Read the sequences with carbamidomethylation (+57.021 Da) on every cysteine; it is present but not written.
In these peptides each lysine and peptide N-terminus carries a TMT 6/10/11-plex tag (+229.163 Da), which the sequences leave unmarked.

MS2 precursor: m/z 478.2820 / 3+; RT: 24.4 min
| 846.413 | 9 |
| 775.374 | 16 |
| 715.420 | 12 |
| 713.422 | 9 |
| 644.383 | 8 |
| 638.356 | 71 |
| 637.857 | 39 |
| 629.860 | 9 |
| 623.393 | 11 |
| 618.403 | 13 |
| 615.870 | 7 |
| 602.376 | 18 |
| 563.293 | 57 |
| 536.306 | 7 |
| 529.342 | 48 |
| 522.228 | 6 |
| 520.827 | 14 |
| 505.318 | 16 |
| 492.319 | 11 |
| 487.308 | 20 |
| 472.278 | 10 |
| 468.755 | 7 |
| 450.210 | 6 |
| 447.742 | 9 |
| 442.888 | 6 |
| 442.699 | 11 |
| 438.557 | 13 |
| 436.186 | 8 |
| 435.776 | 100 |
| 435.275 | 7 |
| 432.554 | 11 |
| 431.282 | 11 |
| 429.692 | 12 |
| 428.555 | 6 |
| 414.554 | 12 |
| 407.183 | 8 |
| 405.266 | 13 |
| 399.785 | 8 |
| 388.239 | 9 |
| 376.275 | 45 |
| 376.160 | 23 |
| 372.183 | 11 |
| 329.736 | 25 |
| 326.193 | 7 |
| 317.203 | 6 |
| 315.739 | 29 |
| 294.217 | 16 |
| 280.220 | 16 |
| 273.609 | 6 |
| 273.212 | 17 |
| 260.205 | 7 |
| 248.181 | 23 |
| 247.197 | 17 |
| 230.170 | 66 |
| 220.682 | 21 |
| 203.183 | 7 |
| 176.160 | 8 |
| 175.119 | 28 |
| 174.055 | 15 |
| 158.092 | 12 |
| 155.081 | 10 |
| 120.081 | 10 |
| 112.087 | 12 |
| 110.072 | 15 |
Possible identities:
* KAPDLGW[+31.9898]R, strong
Precursor mass error: +0.1 ppm
Cleavages seen: 6 of 7
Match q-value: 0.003
Order not fixed by the main ion series: P3-D4
Assignments:
- immonium R-17, 112.087
- y1-17, 158.092
- y1, 175.119
- intact tag, 230.170
- b1^2, 294.217
- b2^2, 329.736
- y2-17, 376.160
- b4^2, 435.776
- y3, 450.210
- prec-18^3, 472.278
- b5^2, 492.319
- b6^2, 520.827
- y4, 563.293
- b7^2, 629.860
- y6, 775.374
- y7, 846.413

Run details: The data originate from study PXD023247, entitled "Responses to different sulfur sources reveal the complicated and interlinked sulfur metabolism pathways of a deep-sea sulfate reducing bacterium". Source species: Oceanidesulfovibrio marinus. Conditions of this sample: run type: fraction series; strain: CS1; material: cells. For digestion, trypsin was used. Acquisition: HCD on Q Exactive Plus.